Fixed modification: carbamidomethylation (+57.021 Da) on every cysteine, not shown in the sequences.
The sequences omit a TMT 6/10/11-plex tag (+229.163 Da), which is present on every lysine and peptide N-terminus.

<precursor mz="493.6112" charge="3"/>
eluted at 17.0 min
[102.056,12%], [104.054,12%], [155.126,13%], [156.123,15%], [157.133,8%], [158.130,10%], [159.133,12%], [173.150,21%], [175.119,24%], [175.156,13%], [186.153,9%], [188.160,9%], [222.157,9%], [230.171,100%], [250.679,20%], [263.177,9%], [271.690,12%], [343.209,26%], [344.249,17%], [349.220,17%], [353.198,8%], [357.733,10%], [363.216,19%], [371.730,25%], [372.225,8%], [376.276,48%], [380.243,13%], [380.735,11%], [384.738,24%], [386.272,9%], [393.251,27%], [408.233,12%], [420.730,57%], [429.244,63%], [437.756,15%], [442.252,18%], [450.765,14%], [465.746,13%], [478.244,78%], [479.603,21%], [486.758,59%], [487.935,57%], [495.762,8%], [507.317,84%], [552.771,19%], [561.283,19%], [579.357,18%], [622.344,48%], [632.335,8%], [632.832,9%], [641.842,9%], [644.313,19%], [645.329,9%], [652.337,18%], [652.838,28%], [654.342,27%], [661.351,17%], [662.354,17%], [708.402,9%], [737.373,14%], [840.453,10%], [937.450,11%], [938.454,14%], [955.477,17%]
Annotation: y1 = 376.276, y2 = 507.317, y3 = 622.344, y4 = 737.373, y6 = 937.450, b1 = 386.272, b2^2 = 271.690, b4^2 = 371.730, b5^2 = 429.244, b6^2 = 486.758, b2-NH3^2 = 263.177, b4-NH3^2 = 363.216, b5-NH3 = 840.453, b5-NH3^2 = 420.730, b6-NH3 = 955.477, b6-NH3^2 = 478.244, prec-NH3^3 = 487.935, Imm-E = 102.056, Imm-M = 104.054, intact tag = 230.171
Proposed peptides:
- RRAEDDMK (confidence 0.99)
Modifications: only the fixed ones | Mass error: +2.8 ppm | Matched intensity: 53% | Backbone bonds with an ion: 6 of 7 | Protein match: Troponin T, fast skeletal muscle (Tnnt3, Q9QZ47) | Position in protein: 149-156 | Precursor neutral mass: 1477.812 Da

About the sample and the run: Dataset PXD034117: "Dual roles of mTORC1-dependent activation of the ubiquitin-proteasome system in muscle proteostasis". This one is from Mus musculus. enzyme=trypsin. The instrument was Q Exactive HF.